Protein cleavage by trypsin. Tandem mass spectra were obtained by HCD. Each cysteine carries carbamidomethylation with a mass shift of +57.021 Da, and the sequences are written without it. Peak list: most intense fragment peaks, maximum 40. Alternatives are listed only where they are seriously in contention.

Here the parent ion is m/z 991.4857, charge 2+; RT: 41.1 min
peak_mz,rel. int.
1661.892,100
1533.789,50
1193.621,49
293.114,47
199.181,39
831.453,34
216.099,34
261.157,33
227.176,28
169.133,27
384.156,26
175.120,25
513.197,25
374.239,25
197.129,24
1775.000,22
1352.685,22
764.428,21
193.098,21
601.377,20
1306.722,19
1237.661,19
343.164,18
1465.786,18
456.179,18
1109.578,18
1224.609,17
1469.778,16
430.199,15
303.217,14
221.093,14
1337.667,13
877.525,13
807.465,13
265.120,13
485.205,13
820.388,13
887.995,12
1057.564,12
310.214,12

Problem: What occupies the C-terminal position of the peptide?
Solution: Lysine, i.e. K.

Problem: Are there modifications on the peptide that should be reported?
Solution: No modification to report.

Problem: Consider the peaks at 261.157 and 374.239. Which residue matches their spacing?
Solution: Observed 113.082, residue mass 113.084, matched to leucine or isoleucine (L/I).

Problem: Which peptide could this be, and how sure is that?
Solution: GYYEYISNDLYNILNK (confidence 99%)

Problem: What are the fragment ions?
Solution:
193.098,a2
221.093,b2
261.157,y2
343.164,int(NDL)
374.239,y3
384.156,b3
456.179,int(YYE)
485.205,a4
513.197,b4
601.377,y5
764.428,y6
877.525,y7
1193.621,y10
1306.722,y11
1469.778,y12

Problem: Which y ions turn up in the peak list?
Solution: y2, y3, y5, y6, y7, y10, y11 and y12.

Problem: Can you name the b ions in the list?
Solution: b2, b3 and b4.

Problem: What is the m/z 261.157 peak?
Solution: Ion y2 is the peak at m/z 261.157: the last 2 residues (NK), charge 1+.